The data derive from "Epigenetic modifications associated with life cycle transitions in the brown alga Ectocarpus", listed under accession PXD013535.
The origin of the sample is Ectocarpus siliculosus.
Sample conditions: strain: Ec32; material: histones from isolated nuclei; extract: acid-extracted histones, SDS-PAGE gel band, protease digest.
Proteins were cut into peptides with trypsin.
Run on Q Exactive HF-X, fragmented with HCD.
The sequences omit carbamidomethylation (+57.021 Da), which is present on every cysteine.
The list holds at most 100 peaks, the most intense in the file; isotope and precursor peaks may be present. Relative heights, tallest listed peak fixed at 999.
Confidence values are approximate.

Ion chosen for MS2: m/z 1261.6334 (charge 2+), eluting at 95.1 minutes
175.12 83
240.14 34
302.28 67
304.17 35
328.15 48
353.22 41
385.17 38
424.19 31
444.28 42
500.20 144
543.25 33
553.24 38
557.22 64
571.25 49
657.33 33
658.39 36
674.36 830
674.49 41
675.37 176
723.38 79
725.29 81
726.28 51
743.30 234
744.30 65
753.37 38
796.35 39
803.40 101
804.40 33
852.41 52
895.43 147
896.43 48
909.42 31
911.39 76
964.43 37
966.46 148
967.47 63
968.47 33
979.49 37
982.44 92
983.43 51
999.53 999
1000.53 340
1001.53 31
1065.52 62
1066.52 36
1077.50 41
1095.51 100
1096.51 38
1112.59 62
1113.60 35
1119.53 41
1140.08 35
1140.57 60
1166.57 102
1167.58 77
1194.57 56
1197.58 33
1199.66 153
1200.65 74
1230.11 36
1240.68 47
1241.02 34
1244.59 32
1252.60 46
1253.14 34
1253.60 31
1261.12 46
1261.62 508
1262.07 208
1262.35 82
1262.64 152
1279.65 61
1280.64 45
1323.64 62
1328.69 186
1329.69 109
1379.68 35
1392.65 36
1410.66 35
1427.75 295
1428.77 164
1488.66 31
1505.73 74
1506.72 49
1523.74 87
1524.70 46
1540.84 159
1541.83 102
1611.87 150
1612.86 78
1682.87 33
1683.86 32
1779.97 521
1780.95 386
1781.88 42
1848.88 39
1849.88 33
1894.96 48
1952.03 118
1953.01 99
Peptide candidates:
1. WGPTEGDPAAIVESIPVEPPTGFR [secure, 99%]
Error: +1.3 ppm | Bond coverage: 13 of 23 | Protein match: non-specific serine/threonine protein kinase (Esi_0060_0082, D8LQT3) | Organism: Ectocarpus siliculosus | Order not shown by the fragments: W1-G2, P3-E5, G6-D7, P8-A9, P16-V17, P19-F23
Peak assignments: 175.12 is y1 | 240.14 is int(PAA) | 328.15 is int(PTE) | 353.22 is int(PAAI) | 385.17 is int(GPTE) | 424.19 is b4-H2O | 500.20 is int(PTEGD) | 553.24 is b5-H2O | 571.25 is b5 | 657.33 is y6-NH3 | 674.36 is y6 | 675.37 is y6 13C | 725.29 is b7-H2O | 743.30 is b7 | 744.30 is b7 13C | 803.40 is y7 | 804.40 is y7 13C | 911.39 is b9 | 982.44 is b10 | 999.53 is y9 | 1000.53 is y9 13C | 1001.53 is y9 13C2 | 1077.50 is b11-H2O | 1095.51 is b11 | 1096.51 is b11 13C | 1140.08 is y22++ | 1140.57 is y22++ 13C | 1194.57 is b12 | 1199.66 is y11 | 1200.65 is y11 13C | 1253.14 is precursor-NH3++ | 1328.69 is y12 | 1329.69 is y12 13C | 1392.65 is b14-H2O | 1410.66 is b14 | 1427.75 is y13 | 1505.73 is b15-H2O | 1523.74 is b15 | 1540.84 is y14 | 1611.87 is y15 | 1779.97 is y17 | 1848.88 is b18 | 1849.88 is b18 13C | 1952.03 is y19